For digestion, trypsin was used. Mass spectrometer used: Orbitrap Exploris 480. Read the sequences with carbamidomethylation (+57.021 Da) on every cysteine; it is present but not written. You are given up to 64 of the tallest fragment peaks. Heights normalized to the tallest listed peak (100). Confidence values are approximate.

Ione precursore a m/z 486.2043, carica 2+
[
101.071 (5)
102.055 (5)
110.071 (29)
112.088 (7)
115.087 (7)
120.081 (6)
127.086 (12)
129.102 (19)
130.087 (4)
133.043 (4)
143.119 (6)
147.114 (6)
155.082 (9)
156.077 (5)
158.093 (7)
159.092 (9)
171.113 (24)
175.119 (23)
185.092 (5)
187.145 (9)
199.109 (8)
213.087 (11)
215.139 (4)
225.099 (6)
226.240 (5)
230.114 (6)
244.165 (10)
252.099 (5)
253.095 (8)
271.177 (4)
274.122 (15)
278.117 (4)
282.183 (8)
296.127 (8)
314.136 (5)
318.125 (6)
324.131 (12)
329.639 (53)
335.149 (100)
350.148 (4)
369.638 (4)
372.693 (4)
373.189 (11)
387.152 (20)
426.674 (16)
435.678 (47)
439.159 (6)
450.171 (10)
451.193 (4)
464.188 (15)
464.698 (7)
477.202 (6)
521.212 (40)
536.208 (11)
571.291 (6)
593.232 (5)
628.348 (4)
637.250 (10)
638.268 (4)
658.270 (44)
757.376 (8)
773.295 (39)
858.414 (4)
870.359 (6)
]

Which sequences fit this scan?
TPDHADCR
Certainty: 99%

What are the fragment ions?
imm H (110.071), imm R-NH3 (112.088), imm C(cam) (133.043), y1-NH3 (158.093), a2 (171.113), y1 (175.119), internal PD-CO (185.092), b2 (199.109), internal PD (213.087), internal DH-CO (225.099), internal DH (253.095), b3-H2O (296.127), b3 (314.136), y2-NH3 (318.125), internal DHA (324.131), y5²⁺ (329.639), y2 (335.149), internal PDH (350.148), y6²⁺ (387.152), y7-H2O²⁺ (426.674), y7²⁺ (435.678), internal DHAD (439.159), y3 (450.171), b4 (451.193), precursor-H2O²⁺ (477.202), y4 (521.212), internal PDHAD (536.208), b6 (637.250), y5 (658.270), y6 (773.295), y7 (870.359)